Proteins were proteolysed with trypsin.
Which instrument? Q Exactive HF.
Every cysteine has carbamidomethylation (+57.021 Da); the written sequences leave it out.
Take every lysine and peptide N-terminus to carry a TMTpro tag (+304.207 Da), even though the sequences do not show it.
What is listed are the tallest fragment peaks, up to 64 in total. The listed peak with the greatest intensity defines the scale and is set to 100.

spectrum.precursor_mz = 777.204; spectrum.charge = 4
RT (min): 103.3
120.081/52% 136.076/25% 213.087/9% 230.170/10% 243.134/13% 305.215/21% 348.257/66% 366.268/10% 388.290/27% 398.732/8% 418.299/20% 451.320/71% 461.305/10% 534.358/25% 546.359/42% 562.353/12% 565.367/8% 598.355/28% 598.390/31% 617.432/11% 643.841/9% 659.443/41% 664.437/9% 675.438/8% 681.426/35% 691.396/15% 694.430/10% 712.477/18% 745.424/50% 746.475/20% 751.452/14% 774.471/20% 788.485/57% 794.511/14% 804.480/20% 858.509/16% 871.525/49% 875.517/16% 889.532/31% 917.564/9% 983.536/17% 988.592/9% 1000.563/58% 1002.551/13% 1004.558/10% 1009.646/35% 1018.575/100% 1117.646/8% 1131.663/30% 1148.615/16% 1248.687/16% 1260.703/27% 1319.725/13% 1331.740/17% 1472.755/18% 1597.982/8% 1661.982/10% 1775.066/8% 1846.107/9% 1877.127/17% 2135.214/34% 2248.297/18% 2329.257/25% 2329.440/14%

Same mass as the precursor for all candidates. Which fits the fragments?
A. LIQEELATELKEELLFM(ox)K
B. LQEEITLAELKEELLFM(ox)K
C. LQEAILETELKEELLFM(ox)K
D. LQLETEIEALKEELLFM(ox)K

(D)

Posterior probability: 99%
Fragment ions:
120.081,immonium F
243.134,int. LE
305.215,tag ion
418.299,b1
451.320,y1
534.358,y2-CH4SO
546.359,b2
562.353,int. KE
598.355,y2
617.432,int. ALK
659.443,b3
675.438,int. LKE
681.426,y3-CH4SO
691.396,int. KEE
745.424,y3
746.475,int. EALK
788.485,b4
794.511,y4-CH4SO
804.480,int. LKEE
858.509,y4
871.525,b5-H2O
889.532,b5
1000.563,b6-H2O
1018.575,b6
1131.663,b7
1260.703,b8
1319.725,b17-NH3++
1331.740,b9
1597.982,y8-CH4SO
1661.982,y8
1775.066,y9
1846.107,y10
1877.127,b11
2135.214,b13
2248.297,b14